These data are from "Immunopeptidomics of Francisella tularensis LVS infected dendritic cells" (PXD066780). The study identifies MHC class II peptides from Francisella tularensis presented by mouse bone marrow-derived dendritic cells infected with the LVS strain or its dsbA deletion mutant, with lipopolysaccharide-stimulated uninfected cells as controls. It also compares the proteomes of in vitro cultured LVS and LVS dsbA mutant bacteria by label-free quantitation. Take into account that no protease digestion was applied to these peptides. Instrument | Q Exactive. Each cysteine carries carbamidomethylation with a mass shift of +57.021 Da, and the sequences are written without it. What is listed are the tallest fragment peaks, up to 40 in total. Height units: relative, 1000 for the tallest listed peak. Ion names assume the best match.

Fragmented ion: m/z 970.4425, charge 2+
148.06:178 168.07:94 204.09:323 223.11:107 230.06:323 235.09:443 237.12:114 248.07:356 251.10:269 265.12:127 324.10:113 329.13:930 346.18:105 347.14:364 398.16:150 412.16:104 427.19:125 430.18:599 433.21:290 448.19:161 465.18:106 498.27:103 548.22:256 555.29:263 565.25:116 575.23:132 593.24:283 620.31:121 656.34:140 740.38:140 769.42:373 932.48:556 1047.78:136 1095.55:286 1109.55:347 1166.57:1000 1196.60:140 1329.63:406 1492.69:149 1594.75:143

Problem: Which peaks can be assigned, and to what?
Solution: 148.06 y1, 223.11 internal YS-CO, 230.06 b2-H2O, 235.09 y2, 237.12 internal TY-CO, 248.07 b2, 251.10 internal YS, 265.12 internal TY, 329.13 b3-H2O, 347.14 b3, 398.16 y3, 430.18 b4-H2O, 448.19 b4, 498.27 internal PSGQK, 593.24 b5-H2O, 740.38 y6, 1109.55 y10, 1166.57 y11, 1329.63 y12, 1492.69 y13

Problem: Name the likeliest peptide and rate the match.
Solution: CSVTYYGPSGQKTIYSE, probability 99%

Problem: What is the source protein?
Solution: CD166 antigen (Alcam, Q61490, Mus musculus), residues 220 to 236.

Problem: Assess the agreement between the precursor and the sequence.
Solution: m/z (calc) = 970.4407; error = +1.8 ppm.